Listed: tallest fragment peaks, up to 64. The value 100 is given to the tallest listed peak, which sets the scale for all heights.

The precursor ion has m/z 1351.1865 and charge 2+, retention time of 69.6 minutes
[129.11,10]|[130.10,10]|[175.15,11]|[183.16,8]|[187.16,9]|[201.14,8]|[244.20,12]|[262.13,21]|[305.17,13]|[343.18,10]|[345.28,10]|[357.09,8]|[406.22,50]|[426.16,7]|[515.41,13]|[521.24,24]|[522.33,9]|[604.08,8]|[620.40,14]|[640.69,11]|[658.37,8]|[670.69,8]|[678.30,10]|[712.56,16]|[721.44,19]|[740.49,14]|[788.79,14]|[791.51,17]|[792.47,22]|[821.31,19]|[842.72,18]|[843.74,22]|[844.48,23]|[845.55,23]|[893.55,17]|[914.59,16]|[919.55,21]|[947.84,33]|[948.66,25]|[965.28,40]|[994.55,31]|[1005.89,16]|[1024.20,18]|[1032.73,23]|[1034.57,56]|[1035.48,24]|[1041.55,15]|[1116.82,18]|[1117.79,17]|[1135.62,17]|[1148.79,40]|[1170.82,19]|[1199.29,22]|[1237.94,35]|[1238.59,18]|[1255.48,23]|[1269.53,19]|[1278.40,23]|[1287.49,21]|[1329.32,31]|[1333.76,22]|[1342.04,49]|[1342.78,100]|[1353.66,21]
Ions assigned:
305.17 y3
406.22 y4
521.24 y5
620.40 y6
721.44 y7
792.47 y8
893.55 y9
994.55 y10
515.41 b4
678.30 b5
791.51 b6
919.55 b7
1034.57 b8
1041.55 b18++
1148.79 b20++
1199.29 b21++
1278.40 b23++
129.11 y1-H2O
201.14 y2-NH3
1342.04 p-H2O++
522.33 y5 iso1
1035.48 b8 iso1
Proposed peptide: TRQEYLKDLAENFVTTATVDTSAK
Confidence in the match: 99%
PTMs: none; Molecular formula: C117H189N31O42; Theoretical neutral mass: 2700.3606 Da; Precursor error: -0.8 ppm; Matched intensity: 38%; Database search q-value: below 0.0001; Stretches of unproven order: T1-E4, L9-V14, S22-A23

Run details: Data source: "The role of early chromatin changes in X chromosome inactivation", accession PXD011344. organism=Mus musculus. Recorded for this sample: strain: TX1072 female embryonic stem cell line or derived clone; material: embryonic stem cell nuclear extract; extract: anti-FLAG immunoprecipitation, on-bead digest. Digestion enzyme: trypsin. Fragment spectra were generated by HCD and measured on Orbitrap Fusion. Expect fragment mass errors of up to 0.5 m/z.